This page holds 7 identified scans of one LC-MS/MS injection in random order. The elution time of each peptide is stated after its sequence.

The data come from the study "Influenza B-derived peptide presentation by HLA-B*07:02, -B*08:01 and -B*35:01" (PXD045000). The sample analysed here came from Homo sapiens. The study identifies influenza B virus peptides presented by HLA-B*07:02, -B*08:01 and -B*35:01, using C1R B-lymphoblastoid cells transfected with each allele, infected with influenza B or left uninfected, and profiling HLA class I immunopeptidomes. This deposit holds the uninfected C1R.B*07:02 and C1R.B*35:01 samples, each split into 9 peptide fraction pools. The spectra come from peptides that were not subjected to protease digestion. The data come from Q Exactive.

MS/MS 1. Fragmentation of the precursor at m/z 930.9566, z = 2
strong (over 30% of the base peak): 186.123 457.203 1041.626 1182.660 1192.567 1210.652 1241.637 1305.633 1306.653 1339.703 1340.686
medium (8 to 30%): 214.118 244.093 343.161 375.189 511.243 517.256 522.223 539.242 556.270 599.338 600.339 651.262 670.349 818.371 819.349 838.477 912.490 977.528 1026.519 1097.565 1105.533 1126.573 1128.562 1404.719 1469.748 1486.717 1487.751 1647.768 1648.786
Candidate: NVNEVISNRAIEM(ox)LGGE
Assignment confidence: 0.98
Peak labels:
- 186.123: a2
- 214.118: b2
- 244.093: y3-H2O
- 343.161: int VNE
- 375.189: y4
- 457.203: b4
- 522.223: y5
- 539.242: b5-NH3
- 556.270: b5
- 651.262: y6
- 670.349: b12++
- 1026.519: b9
- 1097.565: b10
- 1105.533: y10
- 1128.562: y11-CH4SO
- 1182.660: a11
- 1192.567: y11
- 1210.652: b11
- 1241.637: y12-CH4SO
- 1305.633: y12
- 1339.703: b12
- 1404.719: y13
- 1469.748: y14-CH4SO
- 1486.717: b13
- 1647.768: y15
Eluted at 52.8 min

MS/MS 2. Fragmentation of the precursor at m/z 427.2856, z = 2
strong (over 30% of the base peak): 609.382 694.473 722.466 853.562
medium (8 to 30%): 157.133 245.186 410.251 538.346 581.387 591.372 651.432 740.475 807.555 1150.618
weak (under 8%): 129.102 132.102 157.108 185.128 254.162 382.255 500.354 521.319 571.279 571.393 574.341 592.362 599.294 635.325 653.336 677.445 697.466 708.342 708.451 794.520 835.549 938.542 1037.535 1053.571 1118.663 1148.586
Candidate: RPGVKALL
Assignment confidence: 0.99
Peak labels:
- 132.102: y1
- 245.186: y2
- 254.162: b2
- 382.255: a4
- 410.251: b4
- 521.319: b5-NH3
- 538.346: b5
- 581.387: a6
- 591.372: b6-H2O
- 592.362: b6-NH3
- 609.382: b6
- 694.473: a7
- 697.466: y7
- 722.466: b7
- 853.562: p
Likely interfering peptide: KPDTEHAVIRL (3+, m/z 426.91): y4 500.354, y5 571.393, y6 708.451, y8 938.542, y9 1053.571, y10 1150.618
Eluted at 28.2 min

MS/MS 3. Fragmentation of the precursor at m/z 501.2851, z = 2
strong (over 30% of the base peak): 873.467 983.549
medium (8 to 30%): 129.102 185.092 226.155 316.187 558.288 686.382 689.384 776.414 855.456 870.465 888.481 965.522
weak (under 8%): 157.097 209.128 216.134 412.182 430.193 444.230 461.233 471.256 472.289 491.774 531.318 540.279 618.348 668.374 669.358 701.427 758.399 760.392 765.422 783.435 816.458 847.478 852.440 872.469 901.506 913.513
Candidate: KPSASSKPSL
Assignment confidence: 0.99
Peak labels:
- 157.097: int PS-CO
- 185.092: int PS
- 209.128: b2-NH3
- 216.134: int SK
- 226.155: b2
- 316.187: y3
- 430.193: int PSASS
- 471.256: b5
- 531.318: y5
- 540.279: b6-H2O
- 558.288: b6
- 618.348: y6
- 668.374: b7-H2O
- 669.358: b7-NH3
- 686.382: b7
- 689.384: y7
- 758.399: y8-H2O
- 765.422: b8-H2O
- 776.414: y8
- 783.435: b8
- 855.456: y9-H2O
- 870.465: b9
- 873.467: y9
Eluted at 19.8 min

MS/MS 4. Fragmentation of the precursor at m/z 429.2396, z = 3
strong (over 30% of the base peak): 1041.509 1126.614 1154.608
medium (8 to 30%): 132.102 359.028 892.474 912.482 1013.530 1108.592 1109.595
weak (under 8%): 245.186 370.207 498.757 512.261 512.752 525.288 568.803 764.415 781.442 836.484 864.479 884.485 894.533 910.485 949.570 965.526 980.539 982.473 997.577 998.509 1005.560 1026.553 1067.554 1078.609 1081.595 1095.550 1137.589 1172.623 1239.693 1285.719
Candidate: RPRDKQMELL
Assignment confidence: 0.99
Peak labels:
- 132.102: y1
- 245.186: y2
- 512.261: b8-H2O++
- 512.752: b8-NH3++
- 525.288: b4
- 568.803: b9-H2O++
- 764.415: b6-NH3
- 781.442: b6
- 884.485: a7
- 912.482: b7
- 1126.614: a9
- 1137.589: b9-NH3
- 1154.608: b9
Eluted at 26.4 min

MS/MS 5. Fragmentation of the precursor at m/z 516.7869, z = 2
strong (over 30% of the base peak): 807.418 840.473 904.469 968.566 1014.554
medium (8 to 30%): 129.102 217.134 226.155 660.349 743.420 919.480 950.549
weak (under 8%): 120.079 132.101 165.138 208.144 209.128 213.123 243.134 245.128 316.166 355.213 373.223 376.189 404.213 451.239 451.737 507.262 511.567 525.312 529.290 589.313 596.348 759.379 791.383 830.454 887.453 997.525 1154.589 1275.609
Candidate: KPFAGRPM(ox)I
Assignment confidence: 0.99
Peak labels:
- 120.079: imm(F)
- 132.101: y1
- 208.144: b2-H2O
- 209.128: b2-NH3
- 217.134: int PF-CO
- 226.155: b2
- 245.128: int PF
- 316.166: int PFA
- 355.213: b3-H2O
- 373.223: b3
- 376.189: y3
- 404.213: y7++
- 451.239: b8++
- 525.312: y5-CH4SO
- 529.290: int PFAGR
- 589.313: y5
- 596.348: y6-CH4SO
- 660.349: y6
- 743.420: y7-CH4SO
- 807.418: y7
- 840.473: y8-CH4SO
- 904.469: y8
Eluted at 27.2 min

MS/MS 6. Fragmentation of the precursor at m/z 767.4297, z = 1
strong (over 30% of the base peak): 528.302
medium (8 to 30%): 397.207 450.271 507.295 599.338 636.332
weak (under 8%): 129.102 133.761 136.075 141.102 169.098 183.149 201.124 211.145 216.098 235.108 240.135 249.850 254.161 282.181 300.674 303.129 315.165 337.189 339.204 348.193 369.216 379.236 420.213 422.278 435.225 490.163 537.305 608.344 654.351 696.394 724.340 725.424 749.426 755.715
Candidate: APAPIGEL
Assignment confidence: 0.99
Peak labels:
- 141.102: a2
- 169.098: b2
- 183.149: int PI-CO
- 211.145: int PI
- 240.135: b3
- 282.181: int API
- 337.189: b4
- 339.204: int APIG
- 379.236: int PAPI
- 397.207: int PIGE
- 422.278: a5
- 450.271: b5
- 507.295: b6
- 528.302: y5
- 599.338: y6
- 608.344: a7
- 636.332: b7
- 696.394: y7
- 749.426: p-H2O
Eluted at 50.5 min

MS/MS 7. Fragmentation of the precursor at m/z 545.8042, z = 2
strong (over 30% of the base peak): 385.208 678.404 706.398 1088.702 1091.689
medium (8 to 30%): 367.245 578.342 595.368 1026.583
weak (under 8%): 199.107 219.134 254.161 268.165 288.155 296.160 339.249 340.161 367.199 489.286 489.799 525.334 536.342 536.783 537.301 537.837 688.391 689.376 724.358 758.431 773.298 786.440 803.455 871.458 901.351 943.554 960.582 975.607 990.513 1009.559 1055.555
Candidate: RPIPNQPPTA
Assignment confidence: 0.99
Peak labels:
- 199.107: int PT
- 254.161: b2
- 288.155: y3
- 296.160: int PPT
- 339.249: a3
- 340.161: int PNQ
- 367.199: y4-H2O
- 367.245: b3
- 385.208: y4
- 578.342: b5
- 678.404: a6
- 688.391: b6-H2O
- 689.376: b6-NH3
- 706.398: b6
- 724.358: y7
- 803.455: b7
Eluted at 26.5 min